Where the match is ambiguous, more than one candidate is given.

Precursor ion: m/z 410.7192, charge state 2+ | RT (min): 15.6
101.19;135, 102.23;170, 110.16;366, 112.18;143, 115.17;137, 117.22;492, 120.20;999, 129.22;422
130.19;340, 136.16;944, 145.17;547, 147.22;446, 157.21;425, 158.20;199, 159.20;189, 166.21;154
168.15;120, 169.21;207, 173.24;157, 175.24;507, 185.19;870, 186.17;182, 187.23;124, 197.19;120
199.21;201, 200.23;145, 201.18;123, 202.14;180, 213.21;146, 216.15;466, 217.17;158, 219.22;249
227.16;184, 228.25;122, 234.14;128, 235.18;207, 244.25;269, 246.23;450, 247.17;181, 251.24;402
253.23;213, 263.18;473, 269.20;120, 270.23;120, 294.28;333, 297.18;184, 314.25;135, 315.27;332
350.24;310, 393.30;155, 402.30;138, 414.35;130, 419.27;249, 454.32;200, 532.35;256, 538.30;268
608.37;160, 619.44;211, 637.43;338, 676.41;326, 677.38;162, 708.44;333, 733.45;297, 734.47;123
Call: SGGSLRPF, near certain, 99%
Modified residues: none | Calculated mass: 819.4239 Da | Error: -0.1 ppm | Explained intensity: 27% | Bonds covered: 7 of 7 | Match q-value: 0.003 | Taxon: Apis mellifera | Peptide ends: one end was not made by the enzyme | Residues the ladder does not order: none
Peak annotations: 120.20 imm F | 145.17 b2 | 117.22 a2 | 263.18 y2 | 637.43 b7-18 | 676.41 y6 | 733.45 y7 | 532.35 y4 | 419.27 y3 | 619.44 y5 | 202.14 b3 | 677.38 y6 iso1 | 166.21 y1 | 734.47 y7 iso1

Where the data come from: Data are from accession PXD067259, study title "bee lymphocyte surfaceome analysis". The analysed material came from Apis mellifera. Sample details: material: hemocytes; extract: cell-surface tryptic shaving peptides. Enzyme: trypsin. These are HCD spectra acquired on Orbitrap Exploris 240. The fragment scans are low resolution (about ±0.5 m/z).